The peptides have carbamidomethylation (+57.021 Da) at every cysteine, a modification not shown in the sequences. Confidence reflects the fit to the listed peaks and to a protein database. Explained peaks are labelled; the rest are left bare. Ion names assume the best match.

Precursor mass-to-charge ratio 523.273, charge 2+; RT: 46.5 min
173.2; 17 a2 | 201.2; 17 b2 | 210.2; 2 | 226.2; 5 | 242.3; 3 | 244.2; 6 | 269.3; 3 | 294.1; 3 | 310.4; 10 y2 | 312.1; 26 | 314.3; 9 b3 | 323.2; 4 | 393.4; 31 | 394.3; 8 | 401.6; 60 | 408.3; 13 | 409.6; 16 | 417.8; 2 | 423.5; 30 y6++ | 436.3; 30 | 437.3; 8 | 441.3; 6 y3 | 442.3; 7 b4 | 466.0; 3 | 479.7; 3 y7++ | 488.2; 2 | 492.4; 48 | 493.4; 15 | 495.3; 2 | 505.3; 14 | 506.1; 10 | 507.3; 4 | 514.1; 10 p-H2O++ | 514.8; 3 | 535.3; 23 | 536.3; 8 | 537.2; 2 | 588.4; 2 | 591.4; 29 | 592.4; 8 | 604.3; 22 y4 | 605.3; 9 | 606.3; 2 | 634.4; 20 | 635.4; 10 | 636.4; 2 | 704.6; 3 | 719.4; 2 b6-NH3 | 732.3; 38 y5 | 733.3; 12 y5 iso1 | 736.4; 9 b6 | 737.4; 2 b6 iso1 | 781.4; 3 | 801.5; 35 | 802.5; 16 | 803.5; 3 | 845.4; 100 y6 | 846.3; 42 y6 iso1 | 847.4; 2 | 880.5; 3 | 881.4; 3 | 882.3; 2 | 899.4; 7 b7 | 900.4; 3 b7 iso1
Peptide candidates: {"SLLQYMYK": "99%"}
Modified residues: none; Molecular formula: C49H76N10O13S; Calculated mass: 1044.5314 Da; Share of listed intensity explained: 41%; Bond coverage: 7 of 7; Source protein: 30S ribosomal protein S15 (CHLRE_06g264300v5, A8HWZ8)

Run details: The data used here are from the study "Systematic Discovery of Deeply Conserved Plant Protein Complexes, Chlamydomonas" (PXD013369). Source species: Chlamydomonas reinhardtii. Experimental condition: run type: fraction series; material: whole cells; fraction: 50. Peptides were produced with trypsin as the protease. Fragmentation = CID. Expect fragment mass errors of up to 0.5 m/z.